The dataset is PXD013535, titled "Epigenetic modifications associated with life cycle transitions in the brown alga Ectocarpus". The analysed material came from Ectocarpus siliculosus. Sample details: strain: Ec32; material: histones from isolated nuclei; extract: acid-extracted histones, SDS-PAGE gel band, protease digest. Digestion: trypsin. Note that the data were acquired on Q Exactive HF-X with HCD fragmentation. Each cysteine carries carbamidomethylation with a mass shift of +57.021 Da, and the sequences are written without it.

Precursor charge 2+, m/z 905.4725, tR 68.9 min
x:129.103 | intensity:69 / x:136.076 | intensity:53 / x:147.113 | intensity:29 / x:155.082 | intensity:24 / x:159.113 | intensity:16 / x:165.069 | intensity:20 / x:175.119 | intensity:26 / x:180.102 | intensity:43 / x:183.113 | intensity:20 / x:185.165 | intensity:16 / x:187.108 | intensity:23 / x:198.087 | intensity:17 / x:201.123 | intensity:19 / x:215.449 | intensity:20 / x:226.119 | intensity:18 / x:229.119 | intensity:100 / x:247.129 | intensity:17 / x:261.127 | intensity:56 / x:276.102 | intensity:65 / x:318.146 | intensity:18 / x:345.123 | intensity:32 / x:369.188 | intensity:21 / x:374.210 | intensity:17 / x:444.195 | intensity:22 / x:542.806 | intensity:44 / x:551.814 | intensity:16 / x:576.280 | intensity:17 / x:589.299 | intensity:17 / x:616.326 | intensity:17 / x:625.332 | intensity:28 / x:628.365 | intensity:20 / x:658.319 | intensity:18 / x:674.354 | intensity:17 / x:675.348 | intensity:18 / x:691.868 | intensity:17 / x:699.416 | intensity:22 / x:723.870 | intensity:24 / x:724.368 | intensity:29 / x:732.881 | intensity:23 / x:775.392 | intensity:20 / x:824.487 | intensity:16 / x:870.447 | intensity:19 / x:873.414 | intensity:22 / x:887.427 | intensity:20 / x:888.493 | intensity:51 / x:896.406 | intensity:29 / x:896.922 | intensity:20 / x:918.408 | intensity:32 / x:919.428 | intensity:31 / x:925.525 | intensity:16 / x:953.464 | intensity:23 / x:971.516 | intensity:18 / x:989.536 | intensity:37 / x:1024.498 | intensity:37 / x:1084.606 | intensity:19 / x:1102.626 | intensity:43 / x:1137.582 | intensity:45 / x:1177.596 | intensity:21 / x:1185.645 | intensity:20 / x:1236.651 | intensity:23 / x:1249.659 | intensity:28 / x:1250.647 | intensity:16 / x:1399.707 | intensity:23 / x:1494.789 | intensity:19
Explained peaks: y2-H2O = 229.119, b2 = 261.127, b8 = 888.493, b10-H2O 2+ = 542.806, b10 = 1102.626, b9 = 989.536, b13-NH3 2+ = 724.368, b11 2+ = 625.332, b11 = 1249.659, b13-H2O 2+ = 723.870, b13 2+ = 732.881, b7 = 775.392, b10-H2O = 1084.606, b9-H2O = 971.516, b11-H2O 2+ = 616.326, y2 = 247.129, b3 = 374.210, b6 = 674.354, b10 2+ = 551.814, b8-CH4SO = 824.487
Candidate: IM[Oxidation]LKGDTITLM[Oxidation]QSVEV [very strong]
Modified residues: oxidation on M2 and oxidation on M11
Mass error: +2.2 ppm
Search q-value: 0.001
Protein: Small nuclear ribonucleoprotein E (SmE, D8LD43)
Residues: 82-97
Protein's organism: Ectocarpus siliculosus
Measured neutral mass: 1808.930 Da
Order not shown by the fragments: I1-M2, K4-D6, Q12-S13, E15-V16